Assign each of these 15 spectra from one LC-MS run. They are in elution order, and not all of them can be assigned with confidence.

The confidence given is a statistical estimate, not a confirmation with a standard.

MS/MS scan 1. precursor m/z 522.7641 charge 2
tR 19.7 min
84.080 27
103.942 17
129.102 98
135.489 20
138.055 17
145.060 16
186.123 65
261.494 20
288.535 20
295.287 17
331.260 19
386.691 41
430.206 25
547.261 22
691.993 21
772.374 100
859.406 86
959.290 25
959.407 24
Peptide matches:
1. GKSPQWGER - high
Error: -1.1 ppm | Explained intensity: 54% | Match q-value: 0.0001
Interpreted peaks:
y4 547.261
y6 772.374
y6^2+ 386.691
y7 859.406
y7^2+ 430.206
b2 186.123
Imm-K-NH3 84.080

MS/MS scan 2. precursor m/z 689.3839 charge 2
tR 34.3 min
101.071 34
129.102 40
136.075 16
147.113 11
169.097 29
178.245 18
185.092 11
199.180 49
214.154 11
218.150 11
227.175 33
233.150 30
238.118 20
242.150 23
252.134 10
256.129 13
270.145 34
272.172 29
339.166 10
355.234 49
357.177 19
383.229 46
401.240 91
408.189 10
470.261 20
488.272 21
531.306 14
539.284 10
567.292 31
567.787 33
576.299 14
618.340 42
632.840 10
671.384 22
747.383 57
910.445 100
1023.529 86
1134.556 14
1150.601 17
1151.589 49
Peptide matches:
1. LLQLYESMKPR - very high
Error: +3.4 ppm | Explained intensity: 59% | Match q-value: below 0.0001
Interpreted peaks:
y2 272.172
y4 531.306
y5 618.340
y6 747.383
y7 910.445
y8 1023.529
y9 1151.589
y9^2+ 576.299
y10^2+ 632.840
b2 227.175
b3 355.234
y9-NH3 1134.556
y9-H2O^2+ 567.292
y9-NH3^2+ 567.787
a2 199.180
internal-LQ-CO 214.154
internal-LQ 242.150
Imm-Q 101.071
Imm-Y 136.075

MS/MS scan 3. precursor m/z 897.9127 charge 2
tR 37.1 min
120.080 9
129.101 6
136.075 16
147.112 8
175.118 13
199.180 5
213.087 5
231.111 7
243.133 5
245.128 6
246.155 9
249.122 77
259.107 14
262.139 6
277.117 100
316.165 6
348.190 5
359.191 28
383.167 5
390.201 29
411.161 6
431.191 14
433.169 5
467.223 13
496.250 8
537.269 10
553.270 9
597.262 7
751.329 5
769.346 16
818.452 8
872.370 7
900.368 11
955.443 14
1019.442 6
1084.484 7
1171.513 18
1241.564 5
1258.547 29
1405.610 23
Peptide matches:
1. (+42.01)-AYLFSSESVSEGHPDK - very high
Error: +0.0 ppm | Explained intensity: 77% | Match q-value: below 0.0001
Interpreted peaks:
y1 147.112
y2 262.139
y3 359.191
y4 496.250
y5 553.270
y7 769.346
y9 955.443
y10 1084.484
y11 1171.513
y12 1258.547
y13 1405.610
b2 277.117
b3 390.201
b4 537.269
y1-H2O 129.101
y7-H2O 751.329
b2-H2O 259.107
a2 249.122
internal-PD 213.087
internal-LFS 348.190
internal-SEGH 411.161
Imm-F 120.080
Imm-Y 136.075

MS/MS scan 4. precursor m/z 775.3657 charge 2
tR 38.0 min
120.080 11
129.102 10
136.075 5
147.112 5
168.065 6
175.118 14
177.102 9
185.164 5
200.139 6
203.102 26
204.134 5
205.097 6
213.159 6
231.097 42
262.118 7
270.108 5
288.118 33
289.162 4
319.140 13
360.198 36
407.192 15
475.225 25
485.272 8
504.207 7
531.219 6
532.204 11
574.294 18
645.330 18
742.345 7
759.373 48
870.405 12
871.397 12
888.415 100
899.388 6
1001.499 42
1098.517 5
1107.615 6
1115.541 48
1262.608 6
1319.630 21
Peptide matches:
1. TEGFNIENAVDANR - very high
Error: -0.0 ppm | Explained intensity: 87% | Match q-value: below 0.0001
Interpreted peaks:
y1 175.118
y2 289.162
y3 360.198
y4 475.225
y5 574.294
y6 645.330
y7 759.373
y8 888.415
y9 1001.499
y10 1115.541
y11 1262.608
y12 1319.630
b2 231.097
b3 288.118
y7-NH3 742.345
y8-H2O 870.405
y8-NH3 871.397
y10-NH3 1098.517
b3-H2O 270.108
b5-H2O 531.219
b5-NH3 532.204
a2 203.102
internal-GF-CO 177.102
internal-GF 205.097
internal-FN 262.118
internal-GFN 319.140
Imm-F 120.080

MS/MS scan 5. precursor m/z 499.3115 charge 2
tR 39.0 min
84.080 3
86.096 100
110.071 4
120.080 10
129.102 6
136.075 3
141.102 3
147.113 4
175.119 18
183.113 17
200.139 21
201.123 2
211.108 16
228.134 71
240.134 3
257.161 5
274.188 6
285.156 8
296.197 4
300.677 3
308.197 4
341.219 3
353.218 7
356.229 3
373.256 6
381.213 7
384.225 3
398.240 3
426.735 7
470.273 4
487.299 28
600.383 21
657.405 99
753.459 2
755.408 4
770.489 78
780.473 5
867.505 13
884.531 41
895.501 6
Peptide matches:
1. INLGLNVVR - very high
Error: +0.4 ppm | Explained intensity: 85% | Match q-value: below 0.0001
Interpreted peaks:
y1 175.119
y2 274.188
y3 373.256
y4 487.299
y5 600.383
y6 657.405
y7 770.489
y8 884.531
b2 228.134
b3 341.219
b4 398.240
y2-NH3 257.161
y3-NH3 356.229
y4-NH3 470.273
y7-NH3 753.459
y8-NH3 867.505
b2-NH3 211.108
b4-NH3 381.213
a2 200.139
internal-NLG 285.156
internal-GLNV 384.225
Imm-L/I 86.096

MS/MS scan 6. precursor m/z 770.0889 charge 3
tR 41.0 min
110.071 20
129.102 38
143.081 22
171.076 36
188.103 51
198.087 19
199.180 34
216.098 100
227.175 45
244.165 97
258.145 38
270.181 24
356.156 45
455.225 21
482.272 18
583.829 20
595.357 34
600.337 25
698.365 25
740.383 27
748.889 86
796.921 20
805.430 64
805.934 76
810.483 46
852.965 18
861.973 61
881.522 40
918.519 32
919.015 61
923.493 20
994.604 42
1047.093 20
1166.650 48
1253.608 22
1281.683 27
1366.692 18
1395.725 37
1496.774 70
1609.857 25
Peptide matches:
1. NTTGVLLLTNDGDLASKLTHPK - very high
Error: +0.6 ppm | Explained intensity: 91% | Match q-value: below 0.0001
Interpreted peaks:
y2 244.165
y4 482.272
y5 595.357
y7 810.483
y8 881.522
y9 994.604
y11 1166.650
y11^2+ 583.829
y12 1281.683
y13 1395.725
y13^2+ 698.365
y14 1496.774
y14^2+ 748.889
y15 1609.857
y15^2+ 805.430
y16^2+ 861.973
y17^2+ 918.519
y20^2+ 1047.093
b2 216.098
y1-H2O 129.102
y14-NH3^2+ 740.383
y15-NH3^2+ 796.921
y16-H2O^2+ 852.965
b2-H2O 198.087
b4-H2O 356.156
b5-H2O 455.225
a2 188.103
internal-LL-CO 199.180
internal-LL 227.175
internal-TGV 258.145
internal-GVL 270.181
Imm-H 110.071
y15^2+ isotope 805.934
y17^2+ isotope 919.015

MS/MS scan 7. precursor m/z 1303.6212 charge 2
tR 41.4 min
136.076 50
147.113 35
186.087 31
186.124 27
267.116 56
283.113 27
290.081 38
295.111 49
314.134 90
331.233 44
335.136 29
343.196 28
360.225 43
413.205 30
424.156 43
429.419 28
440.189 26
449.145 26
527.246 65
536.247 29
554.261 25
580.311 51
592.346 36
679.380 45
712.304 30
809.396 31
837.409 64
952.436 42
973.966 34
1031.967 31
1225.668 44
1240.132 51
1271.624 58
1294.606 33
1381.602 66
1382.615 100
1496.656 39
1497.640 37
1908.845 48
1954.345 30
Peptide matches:
1. ANGNLTM(+15.99)GENLADHGGLM(+15.99)VSFNALK - low
Interpreted peaks:
y1 147.113
y3 331.233
y5 592.346
y6 679.380
b2 186.087
y12-CH4SO 1225.668
b6-NH3 554.261
precursor-CH4SO^2+ 1271.624
precursor-H2O^2+ 1294.606

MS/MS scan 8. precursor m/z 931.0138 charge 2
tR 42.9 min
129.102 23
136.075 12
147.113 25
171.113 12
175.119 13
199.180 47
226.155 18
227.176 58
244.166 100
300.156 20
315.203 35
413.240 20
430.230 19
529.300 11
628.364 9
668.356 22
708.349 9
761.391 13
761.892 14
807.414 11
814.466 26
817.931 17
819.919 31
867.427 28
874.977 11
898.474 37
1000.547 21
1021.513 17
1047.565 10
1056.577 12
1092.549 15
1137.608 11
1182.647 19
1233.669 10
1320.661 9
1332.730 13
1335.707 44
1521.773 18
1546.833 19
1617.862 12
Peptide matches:
1. ILIGEPTHWSVVVDAPK - very high
Error: -0.8 ppm | Explained intensity: 75% | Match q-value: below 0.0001
Interpreted peaks:
y1 147.113
y2 244.166
y3 315.203
y4 430.230
y5 529.300
y6 628.364
y8 814.466
y9 1000.547
y10 1137.608
y12 1335.707
y12^2+ 668.356
y14 1521.773
y14^2+ 761.391
y15^2+ 817.931
b2 227.176
b9 1047.565
b11 1233.669
b12 1332.730
b14 1546.833
b15 1617.862
y1-H2O 129.102
y2-H2O 226.155
a2 199.180
internal-IG 171.113
internal-IGE 300.156
internal-LIGE 413.240
internal-PTHWSV 708.349
y14^2+ isotope 761.892

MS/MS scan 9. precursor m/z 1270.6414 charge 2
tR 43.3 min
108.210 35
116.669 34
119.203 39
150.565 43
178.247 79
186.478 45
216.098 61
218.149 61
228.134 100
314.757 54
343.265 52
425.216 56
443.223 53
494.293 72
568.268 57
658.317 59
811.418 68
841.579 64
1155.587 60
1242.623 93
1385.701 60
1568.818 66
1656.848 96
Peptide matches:
1. LNSQSQQVSALAASTTAATSEYIAK - high
Error: -3.3 ppm | Explained intensity: 58% | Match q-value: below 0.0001
Interpreted peaks:
y2 218.149
y4 494.293
y7 811.418
y11 1155.587
y12 1242.623
y16 1568.818
b2 228.134
b4 443.223
b6 658.317
b14 1385.701
b4-H2O 425.216
internal-SQ 216.098

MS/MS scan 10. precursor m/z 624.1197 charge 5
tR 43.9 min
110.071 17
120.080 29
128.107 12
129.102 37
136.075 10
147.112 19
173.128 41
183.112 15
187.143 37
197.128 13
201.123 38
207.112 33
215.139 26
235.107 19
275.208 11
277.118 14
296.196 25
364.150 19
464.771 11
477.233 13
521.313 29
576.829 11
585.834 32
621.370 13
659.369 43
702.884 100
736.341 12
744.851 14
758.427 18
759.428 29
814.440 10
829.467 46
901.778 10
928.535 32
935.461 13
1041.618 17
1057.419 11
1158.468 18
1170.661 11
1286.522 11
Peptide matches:
1. VTLTDGSFHPVDSDQLSFELVAHQAFKK - high
Error: +0.2 ppm | Explained intensity: 88% | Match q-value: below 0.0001
Interpreted peaks:
y1 147.112
y2 275.208
y5 621.370
y6 758.427
y7 829.467
y8 928.535
y8^2+ 464.771
y9 1041.618
y9^2+ 521.313
y10 1170.661
y10^2+ 585.834
y11^2+ 659.369
y12^2+ 702.884
y13^2+ 759.428
b2 201.123
b14^2+ 736.341
y1-H2O 129.102
y10-H2O^2+ 576.829
b2-H2O 183.112
b3-H2O 296.196
a2 173.128
internal-TL-CO 187.143
internal-PV 197.128
internal-SF-CO 207.112
internal-TL 215.139
internal-SF 235.107
internal-FE 277.118
internal-SFE 364.150
internal-LSFE 477.233
Imm-H 110.071
Imm-F 120.080

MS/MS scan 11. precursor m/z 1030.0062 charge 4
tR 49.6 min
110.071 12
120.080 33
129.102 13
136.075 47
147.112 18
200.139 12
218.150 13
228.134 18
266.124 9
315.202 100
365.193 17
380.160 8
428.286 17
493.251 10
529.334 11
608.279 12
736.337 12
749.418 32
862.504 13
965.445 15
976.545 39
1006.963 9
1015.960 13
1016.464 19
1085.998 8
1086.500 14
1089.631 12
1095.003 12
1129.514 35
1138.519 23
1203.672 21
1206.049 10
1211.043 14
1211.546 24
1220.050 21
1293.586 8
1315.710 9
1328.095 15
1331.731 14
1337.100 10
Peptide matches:
1. VQHQDQYTNASSDRWLTSASYFSLQNINLGYTLPAK - very high
Error: -0.5 ppm | Explained intensity: 96% | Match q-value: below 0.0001
Interpreted peaks:
y1 147.112
y2 218.150
y3 315.202
y4 428.286
y5 529.334
y7 749.418
y8 862.504
y9 976.545
y10 1089.631
y11 1203.672
y12 1331.731
b2 228.134
b3 365.193
b4 493.251
b5 608.279
b6 736.337
b16^2+ 965.445
b17^2+ 1015.960
b19^2+ 1095.003
b20^2+ 1138.519
b21^2+ 1220.050
b22^2+ 1293.586
b23^2+ 1337.100
y1-H2O 129.102
b17-H2O^2+ 1006.963
b19-H2O^2+ 1085.998
b19-NH3^2+ 1086.500
b20-H2O^2+ 1129.514
b21-H2O^2+ 1211.043
b21-NH3^2+ 1211.546
b23-H2O^2+ 1328.095
a2 200.139
internal-QH 266.124
Imm-H 110.071
Imm-F 120.080
Imm-Y 136.075
b17^2+ isotope 1016.464

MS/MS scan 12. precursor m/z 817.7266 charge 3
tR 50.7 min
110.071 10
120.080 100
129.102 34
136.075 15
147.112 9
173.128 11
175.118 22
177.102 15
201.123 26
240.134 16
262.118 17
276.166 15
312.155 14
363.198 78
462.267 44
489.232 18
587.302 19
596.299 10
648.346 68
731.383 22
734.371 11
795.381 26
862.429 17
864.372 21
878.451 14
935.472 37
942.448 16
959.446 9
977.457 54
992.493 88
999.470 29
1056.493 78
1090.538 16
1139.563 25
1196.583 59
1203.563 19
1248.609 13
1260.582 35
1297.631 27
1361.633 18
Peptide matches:
1. ISEKEFQDLTGFGGFM(+15.99)WVSTR - very high
Error: +0.1 ppm | Explained intensity: 90% | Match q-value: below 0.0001
Interpreted peaks:
y1 175.118
y2 276.166
y3 363.198
y4 462.267
y5 648.346
y6 795.381
y7 942.448
y8 999.470
y9 1056.493
y10 1203.563
y11 1260.582
y12 1361.633
b2 201.123
b5 587.302
b6 734.371
b7 862.429
b8 977.457
b8^2+ 489.232
b9 1090.538
b10^2+ 596.299
b11 1248.609
y6-CH4SO 731.383
y7-CH4SO 878.451
y8-CH4SO 935.472
y9-CH4SO 992.493
y10-CH4SO 1139.563
y11-CH4SO 1196.583
y12-CH4SO 1297.631
b3-H2O 312.155
b8-H2O 959.446
a2 173.128
internal-GFG 262.118
Imm-F 120.080

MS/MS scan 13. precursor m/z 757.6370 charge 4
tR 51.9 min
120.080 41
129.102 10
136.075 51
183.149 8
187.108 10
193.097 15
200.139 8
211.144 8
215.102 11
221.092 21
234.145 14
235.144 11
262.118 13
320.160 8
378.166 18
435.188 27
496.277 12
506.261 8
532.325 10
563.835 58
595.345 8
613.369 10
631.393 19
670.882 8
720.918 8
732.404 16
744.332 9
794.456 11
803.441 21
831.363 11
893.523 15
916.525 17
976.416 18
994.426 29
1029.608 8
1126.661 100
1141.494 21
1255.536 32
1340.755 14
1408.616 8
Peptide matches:
1. SGTVFHDSYFNLGYVDVPLLAHVYVSK - very high
Error: +0.4 ppm | Explained intensity: 92% | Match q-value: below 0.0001
Interpreted peaks:
y2 234.145
y4 496.277
y5 595.345
y6 732.404
y7 803.441
y8 916.525
y9 1029.608
y10 1126.661
y10^2+ 563.835
y11^2+ 613.369
y12 1340.755
y12^2+ 670.882
b7 744.332
b8 831.363
b9 994.426
b10 1141.494
b11 1255.536
y1-H2O 129.102
b9-H2O 976.416
b13-NH3 1408.616
internal-PL-CO 183.149
internal-VS 187.108
internal-GY-CO 193.097
internal-PL 211.144
internal-VD 215.102
internal-GY 221.092
internal-FN 262.118
internal-GYV 320.160
internal-YVD 378.166
internal-GYVD 435.188
internal-PLLAH 532.325
internal-PLLAHV 631.393
Imm-F 120.080
Imm-Y 136.075

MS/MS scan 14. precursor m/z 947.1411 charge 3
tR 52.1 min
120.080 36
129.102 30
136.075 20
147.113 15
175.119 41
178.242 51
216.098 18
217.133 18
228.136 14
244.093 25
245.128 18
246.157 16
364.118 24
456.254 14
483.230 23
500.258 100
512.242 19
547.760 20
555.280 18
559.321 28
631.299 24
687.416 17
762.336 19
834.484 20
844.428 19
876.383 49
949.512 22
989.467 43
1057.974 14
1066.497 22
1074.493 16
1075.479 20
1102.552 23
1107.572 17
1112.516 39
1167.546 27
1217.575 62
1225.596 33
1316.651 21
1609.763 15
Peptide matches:
1. DAENKPVEGTAILGQVDILNMMPNNR - high
Error: +0.4 ppm | Explained intensity: 55% | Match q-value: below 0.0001
Interpreted peaks:
y1 175.119
y4 500.258
y5 631.299
y6 762.336
y7 876.383
y8 989.467
y9 1102.552
y10 1217.575
y11 1316.651
b11 1112.516
b12 1225.596
y4-NH3 483.230
b10-H2O^2+ 512.242
b11-H2O^2+ 547.760
internal-EN-CO 216.098
internal-QV 228.136
internal-EN 244.093
internal-PVEGTA 555.280

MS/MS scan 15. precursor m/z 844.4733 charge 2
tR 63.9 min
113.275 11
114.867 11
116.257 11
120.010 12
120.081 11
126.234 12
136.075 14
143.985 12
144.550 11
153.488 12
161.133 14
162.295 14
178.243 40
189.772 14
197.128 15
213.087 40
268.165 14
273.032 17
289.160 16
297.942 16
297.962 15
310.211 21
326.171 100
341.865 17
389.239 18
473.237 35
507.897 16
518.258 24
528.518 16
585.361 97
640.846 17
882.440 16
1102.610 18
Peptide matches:
1. DPLFLAADFIPVIEK - high
Error: +5.2 ppm | Explained intensity: 49% | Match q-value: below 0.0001
Interpreted peaks:
y3 389.239
y5 585.361
y10 1102.610
b2 213.087
b3 326.171
b4 473.237
internal-PV 197.128
internal-IPV 310.211
Imm-F 120.081

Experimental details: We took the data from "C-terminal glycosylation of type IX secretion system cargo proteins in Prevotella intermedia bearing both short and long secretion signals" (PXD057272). Sampled organism(s): Prevotella intermedia ATCC 25611 = DSM 20706. The sample: strain: ATCC 25611; medium: brain-heart infusion and tryptic soy broth with hemin, vitamin K and cysteine; time: 24 h growth. Protein cleavage by trypsin. These spectra were measured on Orbitrap Fusion Lumos.